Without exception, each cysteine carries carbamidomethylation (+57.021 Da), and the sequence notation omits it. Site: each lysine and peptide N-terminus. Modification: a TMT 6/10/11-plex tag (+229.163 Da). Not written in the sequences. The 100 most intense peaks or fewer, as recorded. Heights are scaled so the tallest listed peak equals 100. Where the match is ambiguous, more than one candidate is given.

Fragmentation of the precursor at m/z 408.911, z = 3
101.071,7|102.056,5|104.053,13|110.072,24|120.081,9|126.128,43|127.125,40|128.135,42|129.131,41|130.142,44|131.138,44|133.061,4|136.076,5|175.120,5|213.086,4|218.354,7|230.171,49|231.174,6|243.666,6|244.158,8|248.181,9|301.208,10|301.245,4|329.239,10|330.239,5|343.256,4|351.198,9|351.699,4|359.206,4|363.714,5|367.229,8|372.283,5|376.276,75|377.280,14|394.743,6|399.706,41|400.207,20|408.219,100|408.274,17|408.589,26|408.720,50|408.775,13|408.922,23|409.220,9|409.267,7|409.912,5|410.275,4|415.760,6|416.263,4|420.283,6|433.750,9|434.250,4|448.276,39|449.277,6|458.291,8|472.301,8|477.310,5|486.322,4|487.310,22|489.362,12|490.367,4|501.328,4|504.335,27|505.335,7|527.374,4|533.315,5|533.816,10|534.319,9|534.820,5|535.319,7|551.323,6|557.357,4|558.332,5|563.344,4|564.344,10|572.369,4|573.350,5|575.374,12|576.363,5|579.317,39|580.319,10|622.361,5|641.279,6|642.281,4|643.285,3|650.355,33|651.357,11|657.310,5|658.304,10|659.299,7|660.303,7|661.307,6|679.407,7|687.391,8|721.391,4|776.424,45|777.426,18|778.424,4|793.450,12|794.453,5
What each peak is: 376.276 y1, 504.335 y2, 575.374 y3, 301.208 b1, 448.276 b2, 579.317 b3, 650.355 b4, 721.391 b5, 486.322 y2-H2O, 487.310 y2-NH3, 244.158 y2-NH3^2, 420.283 a2, 551.323 a3, 622.361 a4, 101.071 imm. Q, 104.053 imm. M, 120.081 imm. F, 230.171 cleaved tag, 126.128 tag reporter, 127.125 tag reporter, 128.135 tag reporter, 129.131 tag reporter, 130.142 tag reporter, 131.138 tag reporter, 231.174 cleaved tag 13C, 377.280 y1 13C, 449.277 b2 13C, 505.335 y2 13C, 580.319 b3 13C, 651.357 b4 13C
Rank 1: AFMAAQK
Match probability: 99%
Modifications: only the fixed ones | Chemical formula: C50[13C]8H95N11[15N]2O13S | Theoretical neutral mass: 1223.7102 Da | Bonds covered: 6 of 6 | Protein: Epithelial splicing regulatory protein 1 (Esrp1, B2RYD2) | Position in protein: 501-507 | Organism: Rattus norvegicus | Stretches of unproven order: none

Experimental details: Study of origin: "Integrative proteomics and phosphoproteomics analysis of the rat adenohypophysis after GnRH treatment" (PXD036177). Sampled organism(s): Rattus norvegicus. Enzymatic digestion was performed using trypsin. Fragmentation by HCD; spectra measured on Q Exactive HF.